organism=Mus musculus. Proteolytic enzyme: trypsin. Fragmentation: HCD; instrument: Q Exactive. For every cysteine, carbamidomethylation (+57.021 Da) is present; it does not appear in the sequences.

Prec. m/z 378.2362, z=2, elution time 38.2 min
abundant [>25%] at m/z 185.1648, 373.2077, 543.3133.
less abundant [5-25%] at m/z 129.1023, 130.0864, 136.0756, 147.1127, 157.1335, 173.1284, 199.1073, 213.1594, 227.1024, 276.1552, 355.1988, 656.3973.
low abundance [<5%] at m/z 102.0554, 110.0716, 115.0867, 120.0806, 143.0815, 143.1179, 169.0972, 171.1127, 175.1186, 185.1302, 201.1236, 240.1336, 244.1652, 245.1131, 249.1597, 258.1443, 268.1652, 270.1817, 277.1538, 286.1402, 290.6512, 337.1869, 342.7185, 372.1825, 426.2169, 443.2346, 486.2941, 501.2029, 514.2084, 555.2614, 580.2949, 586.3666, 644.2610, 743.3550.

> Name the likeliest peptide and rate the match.
VIGIPEK
Probability: 99%
Other possibilities: none

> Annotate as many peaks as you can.
imm(E) 102.0554; y1-H2O 129.1023; y1-NH3 130.0864; int IG-CO 143.1179; y1 147.1127; int IG 171.1127; a2 185.1648; int PE-CO 199.1073; b2 213.1594; int PE 227.1024; y2-H2O 258.1443; int GIP 268.1652; b3 270.1817; y2 276.1552; y3-H2O 355.1988; y3 373.2077; y4 486.2941; y5 543.3133; y6 656.3973

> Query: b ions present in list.
b2 and b3.

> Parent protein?
LINE-1 type transposase domain-containing protein 1 (L1td1, Q587J6), residues 623 to 629.

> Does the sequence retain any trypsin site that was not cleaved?
No site was missed.

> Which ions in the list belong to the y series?
y1, y2, y3, y4, y5 and y6.